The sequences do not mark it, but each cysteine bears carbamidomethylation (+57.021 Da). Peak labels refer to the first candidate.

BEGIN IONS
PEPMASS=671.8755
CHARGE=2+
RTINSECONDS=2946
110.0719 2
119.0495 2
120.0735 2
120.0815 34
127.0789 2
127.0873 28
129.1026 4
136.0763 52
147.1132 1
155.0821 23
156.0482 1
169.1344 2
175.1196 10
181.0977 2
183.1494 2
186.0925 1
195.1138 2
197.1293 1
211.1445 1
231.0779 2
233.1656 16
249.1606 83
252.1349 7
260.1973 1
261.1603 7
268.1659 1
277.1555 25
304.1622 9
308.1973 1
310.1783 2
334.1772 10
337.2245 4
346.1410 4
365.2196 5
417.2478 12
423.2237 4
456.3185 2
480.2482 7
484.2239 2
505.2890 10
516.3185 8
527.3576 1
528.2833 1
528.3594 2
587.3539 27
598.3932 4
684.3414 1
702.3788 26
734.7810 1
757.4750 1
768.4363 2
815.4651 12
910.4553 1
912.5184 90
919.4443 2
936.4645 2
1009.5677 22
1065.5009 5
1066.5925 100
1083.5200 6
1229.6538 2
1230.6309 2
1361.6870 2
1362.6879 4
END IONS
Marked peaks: y10 at 1066.59; y8 at 912.52; a2 at 249.16; imm(Y) at 136.08; GP-CO internal at 127.09; y5 at 587.35; y6 at 702.38; b2 at 277.16; GP internal at 155.08; y9 at 1009.57; y3 at 417.25; y7 at 815.47; b3 at 334.18; y9++ at 505.29; y1 at 175.12; y2 at 304.16; y4 at 516.32; GPP internal at 252.13; GPPL internal at 365.22; PPLD internal at 423.22; PL-CO internal at 183.15; y11 at 1229.65; PP internal at 195.11; PPL internal at 308.20; PL internal at 211.14; b5 at 528.28
Match: LYGPPLDAVLER (very high)
Modified residues: none; Matched intensity: 80%; Source protein: ATP-dependent (S)-NAD(P)H-hydrate dehydratase (NAXD, Q8IW45); Position in protein: 26-37; Taxon: Homo sapiens; Order not shown by the fragments: none

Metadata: Sample species: Homo sapiens. MS/MS fragmentation: HCD.